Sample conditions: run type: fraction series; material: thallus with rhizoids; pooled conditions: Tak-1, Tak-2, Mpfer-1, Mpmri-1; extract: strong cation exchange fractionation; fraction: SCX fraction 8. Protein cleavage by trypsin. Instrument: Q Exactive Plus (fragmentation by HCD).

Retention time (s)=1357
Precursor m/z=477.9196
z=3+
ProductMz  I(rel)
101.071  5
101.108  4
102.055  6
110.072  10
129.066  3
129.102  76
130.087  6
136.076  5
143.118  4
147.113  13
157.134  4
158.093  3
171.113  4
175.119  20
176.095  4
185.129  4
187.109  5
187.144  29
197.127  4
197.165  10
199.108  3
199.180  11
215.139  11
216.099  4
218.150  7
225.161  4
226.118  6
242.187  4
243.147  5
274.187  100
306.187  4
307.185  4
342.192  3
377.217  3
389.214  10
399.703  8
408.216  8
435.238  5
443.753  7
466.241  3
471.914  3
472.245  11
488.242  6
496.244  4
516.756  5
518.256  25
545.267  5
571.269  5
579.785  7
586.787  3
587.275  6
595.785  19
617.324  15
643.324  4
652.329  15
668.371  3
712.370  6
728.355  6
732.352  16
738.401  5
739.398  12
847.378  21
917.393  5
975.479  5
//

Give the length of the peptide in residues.
A total of 12 residues.

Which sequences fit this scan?
KLTNKDDVEDVR (prob. 99%)

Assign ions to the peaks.
a1 at 101.108, imm. E at 102.055, y1-NH3 at 158.093, y1 at 175.119, int LT-CO at 187.144, int LT-H2O at 197.127, int LT at 215.139, int TN at 216.099, b2-NH3 at 225.161, b2 at 242.187, int NK at 243.147, y2 at 274.187, b6-NH3(2+) at 342.192, y3 at 389.214, b7-NH3(2+) at 399.703, b7(2+) at 408.216, precursor-H2O(3+) at 471.914, precursor-NH3(3+) at 472.245, y8(2+) at 488.242, y4 at 518.256, y9(2+) at 545.267, b10-NH3(2+) at 571.269, b10(2+) at 579.785, y10-NH3(2+) at 587.275, y10(2+) at 595.785, y5 at 617.324, y11-H2O(2+) at 643.324, y11(2+) at 652.329, y6 at 732.352, y7 at 847.378, y8 at 975.479

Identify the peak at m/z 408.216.
Peak m/z 408.216 -> b7(2+): the first 7 residues (KLTNKDD), charge 2+.

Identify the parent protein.
non-specific serine/threonine protein kinase (AXG93_4530s1170, A0A176VW93), residues 116 to 127 (shared; other genes: 1).

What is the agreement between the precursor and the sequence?
With a calculated m/z of 477.9195, the error comes to +0.3 ppm.